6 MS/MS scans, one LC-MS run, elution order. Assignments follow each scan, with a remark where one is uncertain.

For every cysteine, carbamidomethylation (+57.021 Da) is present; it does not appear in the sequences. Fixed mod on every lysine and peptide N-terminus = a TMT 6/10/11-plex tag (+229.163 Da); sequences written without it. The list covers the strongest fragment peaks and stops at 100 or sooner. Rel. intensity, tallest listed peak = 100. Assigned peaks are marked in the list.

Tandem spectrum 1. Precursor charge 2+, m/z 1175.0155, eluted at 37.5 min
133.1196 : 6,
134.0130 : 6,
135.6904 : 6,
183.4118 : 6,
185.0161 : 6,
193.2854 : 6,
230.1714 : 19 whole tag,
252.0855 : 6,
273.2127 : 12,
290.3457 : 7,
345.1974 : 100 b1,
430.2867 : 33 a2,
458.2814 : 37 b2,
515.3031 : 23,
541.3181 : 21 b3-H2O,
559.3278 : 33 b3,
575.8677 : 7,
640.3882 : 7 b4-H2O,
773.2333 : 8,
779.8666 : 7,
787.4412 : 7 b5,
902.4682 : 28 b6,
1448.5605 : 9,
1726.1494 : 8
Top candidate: DLTVEDTGEYSCTCGQER
Match probability: 90%
Close rivals: n/a
Precursor error: +2.8 ppm
Share of listed intensity explained: 70%

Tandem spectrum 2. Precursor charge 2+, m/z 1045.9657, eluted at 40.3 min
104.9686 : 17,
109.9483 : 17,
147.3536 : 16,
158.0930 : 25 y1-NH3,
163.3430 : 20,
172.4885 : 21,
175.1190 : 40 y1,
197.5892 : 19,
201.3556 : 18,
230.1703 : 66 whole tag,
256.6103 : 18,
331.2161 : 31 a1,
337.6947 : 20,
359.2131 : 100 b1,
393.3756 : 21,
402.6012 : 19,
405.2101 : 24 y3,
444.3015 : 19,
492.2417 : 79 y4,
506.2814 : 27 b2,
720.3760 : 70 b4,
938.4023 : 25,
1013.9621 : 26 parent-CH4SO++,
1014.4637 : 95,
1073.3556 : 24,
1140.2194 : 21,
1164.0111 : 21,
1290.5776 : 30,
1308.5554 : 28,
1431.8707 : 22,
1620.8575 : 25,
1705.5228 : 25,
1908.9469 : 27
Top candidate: EFVDGM(+15.99)TELGCDSTER
Match probability: 90%
Close rivals: n/a
Precursor error: +1.6 ppm
Share of listed intensity explained: 46%

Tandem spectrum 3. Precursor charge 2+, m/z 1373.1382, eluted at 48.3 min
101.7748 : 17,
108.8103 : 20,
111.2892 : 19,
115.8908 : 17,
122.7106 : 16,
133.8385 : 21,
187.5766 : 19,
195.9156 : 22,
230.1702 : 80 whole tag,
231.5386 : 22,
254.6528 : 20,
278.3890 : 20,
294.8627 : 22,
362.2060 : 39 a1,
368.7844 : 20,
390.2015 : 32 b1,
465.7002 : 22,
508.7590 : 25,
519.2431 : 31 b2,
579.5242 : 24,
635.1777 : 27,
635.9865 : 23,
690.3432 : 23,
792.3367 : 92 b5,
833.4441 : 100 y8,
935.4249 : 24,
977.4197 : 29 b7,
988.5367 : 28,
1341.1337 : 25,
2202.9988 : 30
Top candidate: CETGDQGVYVCDALDAQTSASLR
Match probability: 60%
Close rivals: anything else [40%]

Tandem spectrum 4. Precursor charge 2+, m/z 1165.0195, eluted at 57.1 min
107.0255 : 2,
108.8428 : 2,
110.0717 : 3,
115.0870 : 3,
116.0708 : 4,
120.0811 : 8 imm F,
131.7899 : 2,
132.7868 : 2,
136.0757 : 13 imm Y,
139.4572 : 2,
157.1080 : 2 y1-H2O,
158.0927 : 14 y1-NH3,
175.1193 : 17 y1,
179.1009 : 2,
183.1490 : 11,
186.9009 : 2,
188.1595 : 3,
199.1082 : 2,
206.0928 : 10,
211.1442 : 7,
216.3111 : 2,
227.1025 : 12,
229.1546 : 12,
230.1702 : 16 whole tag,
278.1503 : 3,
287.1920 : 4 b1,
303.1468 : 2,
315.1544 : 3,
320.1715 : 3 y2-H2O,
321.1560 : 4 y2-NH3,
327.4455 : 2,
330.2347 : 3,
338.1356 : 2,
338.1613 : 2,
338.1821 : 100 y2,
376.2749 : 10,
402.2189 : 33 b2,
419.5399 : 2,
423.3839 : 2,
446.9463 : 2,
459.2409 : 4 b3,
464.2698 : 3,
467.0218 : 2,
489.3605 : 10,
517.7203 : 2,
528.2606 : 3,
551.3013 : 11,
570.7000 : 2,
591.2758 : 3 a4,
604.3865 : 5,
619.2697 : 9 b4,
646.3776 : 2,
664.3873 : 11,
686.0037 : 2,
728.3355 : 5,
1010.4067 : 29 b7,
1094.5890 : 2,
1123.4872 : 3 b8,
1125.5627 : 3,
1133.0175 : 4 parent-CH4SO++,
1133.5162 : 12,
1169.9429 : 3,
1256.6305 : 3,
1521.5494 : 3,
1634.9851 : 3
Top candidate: GDGCFEDISSITM(+15.99)FADYR
Match probability: 90%
Close rivals: n/a
Precursor error: +0.1 ppm
Share of listed intensity explained: 57%

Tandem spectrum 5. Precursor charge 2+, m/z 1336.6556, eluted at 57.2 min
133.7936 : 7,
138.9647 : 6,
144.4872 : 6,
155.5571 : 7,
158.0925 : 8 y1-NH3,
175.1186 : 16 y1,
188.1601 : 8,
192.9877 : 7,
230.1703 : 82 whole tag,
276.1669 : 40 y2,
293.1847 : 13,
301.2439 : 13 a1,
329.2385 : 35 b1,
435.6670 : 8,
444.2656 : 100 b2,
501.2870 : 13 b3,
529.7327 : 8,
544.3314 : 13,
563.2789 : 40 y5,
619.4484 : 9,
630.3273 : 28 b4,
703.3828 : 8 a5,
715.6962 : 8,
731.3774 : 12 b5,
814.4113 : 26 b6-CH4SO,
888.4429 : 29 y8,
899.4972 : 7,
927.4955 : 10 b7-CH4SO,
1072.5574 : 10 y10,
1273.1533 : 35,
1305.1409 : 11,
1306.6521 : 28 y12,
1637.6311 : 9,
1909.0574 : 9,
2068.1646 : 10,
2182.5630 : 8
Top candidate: VDGETM(+15.99)IIM(+15.99)DSFALPVEGTETR
Match probability: 99%
Close rivals: n/a
Precursor error: +1.6 ppm
Share of listed intensity explained: 73%

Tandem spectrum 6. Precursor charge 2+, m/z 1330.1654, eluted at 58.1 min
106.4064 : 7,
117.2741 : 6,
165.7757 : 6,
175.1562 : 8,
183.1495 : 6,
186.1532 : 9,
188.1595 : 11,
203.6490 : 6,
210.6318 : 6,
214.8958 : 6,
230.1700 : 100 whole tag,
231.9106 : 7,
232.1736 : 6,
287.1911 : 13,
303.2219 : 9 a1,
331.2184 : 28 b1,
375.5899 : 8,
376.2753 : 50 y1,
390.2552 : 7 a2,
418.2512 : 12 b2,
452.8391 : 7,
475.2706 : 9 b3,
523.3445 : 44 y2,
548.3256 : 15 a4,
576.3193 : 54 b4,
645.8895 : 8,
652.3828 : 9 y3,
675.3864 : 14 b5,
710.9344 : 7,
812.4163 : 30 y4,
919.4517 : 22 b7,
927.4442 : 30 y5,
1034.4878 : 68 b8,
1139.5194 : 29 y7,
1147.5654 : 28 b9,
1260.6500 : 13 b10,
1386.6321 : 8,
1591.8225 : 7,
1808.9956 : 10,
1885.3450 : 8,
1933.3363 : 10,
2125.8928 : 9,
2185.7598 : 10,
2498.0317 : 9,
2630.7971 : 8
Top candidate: TSGTVEDDLIIFPDDCEFK
Match probability: 99%
Close rivals: n/a
Precursor error: +0.8 ppm
Share of listed intensity explained: 73%

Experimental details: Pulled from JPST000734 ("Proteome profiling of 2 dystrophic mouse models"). This one is from Mus musculus. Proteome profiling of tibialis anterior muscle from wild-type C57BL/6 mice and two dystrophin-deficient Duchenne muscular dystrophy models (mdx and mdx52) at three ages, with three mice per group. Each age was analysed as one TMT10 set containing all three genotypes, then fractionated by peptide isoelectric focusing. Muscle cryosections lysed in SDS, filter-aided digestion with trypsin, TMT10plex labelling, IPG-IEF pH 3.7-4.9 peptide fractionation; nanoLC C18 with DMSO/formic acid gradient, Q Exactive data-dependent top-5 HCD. Experimental condition: strain: C57BL/6 background; material: tibialis anterior muscle; health: mixed: healthy and Duchenne muscular dystrophy models; multiplexed genotypes: wild type, mdx, mdx52 (3 mice each); fraction: IEF fraction 02. The sample was digested using trypsin. MS2 spectra: HCD, acquired on Q Exactive.